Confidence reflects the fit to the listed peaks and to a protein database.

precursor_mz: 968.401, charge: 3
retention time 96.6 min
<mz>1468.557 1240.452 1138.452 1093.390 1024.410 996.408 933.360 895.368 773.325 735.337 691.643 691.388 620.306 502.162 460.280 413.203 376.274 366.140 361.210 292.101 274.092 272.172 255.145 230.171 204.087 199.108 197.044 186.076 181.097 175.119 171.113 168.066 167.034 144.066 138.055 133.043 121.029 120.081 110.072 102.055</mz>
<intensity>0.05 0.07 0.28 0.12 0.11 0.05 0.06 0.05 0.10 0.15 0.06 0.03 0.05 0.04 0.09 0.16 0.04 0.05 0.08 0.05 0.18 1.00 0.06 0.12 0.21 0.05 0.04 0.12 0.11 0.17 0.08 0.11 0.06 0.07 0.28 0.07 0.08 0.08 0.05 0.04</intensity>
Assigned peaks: 175.119 y1; 272.172 y2; 773.325 y6; 933.360 y7; 1093.390 y8; 1240.452 y9; 1468.557 y11; 361.210 b1; 460.280 b2; 620.306 b3; 735.337 b4; 895.368 b5; 1024.410 b6; 1138.452 b7; 255.145 y2-NH3; 996.408 y16-NH3^2+; 171.113 internal PT-CO; 181.097 internal PT-H2O; 199.108 internal PT; 413.203 internal PTVD; 502.162 internal PEC[Carbamidomethyl]D; 102.055 immonium E; 120.081 immonium F; 133.043 immonium C(cam); 230.171 cleaved tag
Possible peptides:
#1 [TMT6plex]-MVC[Carbamidomethyl]DC[Carbamidomethyl]ENPTVDLFC[Carbamidomethyl]C[Carbamidomethyl]PEC[Carbamidomethyl]DPR | 0.99
Modifications: a TMT 6/10/11-plex tag on the N-terminus, carbamidomethylation on C3, carbamidomethylation on C5, carbamidomethylation on C14, carbamidomethylation on C15 and carbamidomethylation on C18
Molecular formula: C114[13C]4H184N31[15N]O41S6
Matched intensity: 69%
Bonds covered: 14 of 20
Neutral mass: 2902.181 Da

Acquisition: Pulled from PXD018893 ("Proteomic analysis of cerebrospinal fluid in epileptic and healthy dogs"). Organism(s): Canis lupus familiaris. Conditions of this sample: material: cerebrospinal fluid. Protein digestion was performed with trypsin. The mass spectrometer used for acquisition was Q Exactive Plus.